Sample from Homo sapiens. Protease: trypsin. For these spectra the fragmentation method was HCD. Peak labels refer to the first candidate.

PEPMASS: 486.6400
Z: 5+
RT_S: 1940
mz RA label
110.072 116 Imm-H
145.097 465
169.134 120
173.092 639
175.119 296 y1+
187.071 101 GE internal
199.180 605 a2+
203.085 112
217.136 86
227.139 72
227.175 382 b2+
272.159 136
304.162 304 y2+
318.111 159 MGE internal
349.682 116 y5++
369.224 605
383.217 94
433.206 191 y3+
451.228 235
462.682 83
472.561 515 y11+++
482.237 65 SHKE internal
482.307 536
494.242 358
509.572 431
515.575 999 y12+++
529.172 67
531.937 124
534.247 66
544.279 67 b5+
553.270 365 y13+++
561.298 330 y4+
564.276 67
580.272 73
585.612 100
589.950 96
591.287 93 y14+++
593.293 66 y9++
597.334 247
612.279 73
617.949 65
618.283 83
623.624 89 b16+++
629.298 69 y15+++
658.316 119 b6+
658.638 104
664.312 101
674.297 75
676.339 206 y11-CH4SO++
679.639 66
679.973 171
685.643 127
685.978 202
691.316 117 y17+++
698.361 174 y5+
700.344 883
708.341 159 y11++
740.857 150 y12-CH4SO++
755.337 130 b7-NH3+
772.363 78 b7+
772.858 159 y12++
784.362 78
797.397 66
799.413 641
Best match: LLMGENNLETERM[Oxidation]PSHKEER
Probability correct: 90%
Competing matches: none
Protein match: Beta-1,3-galactosyl-O-glycosyl-glycoprotein beta-1,6-N-acetylglucosaminyltransferase (GCNT1, Q02742); Position in protein: 235-254; Protein's organism: Homo sapiens; Measured neutral mass: 2428.164 Da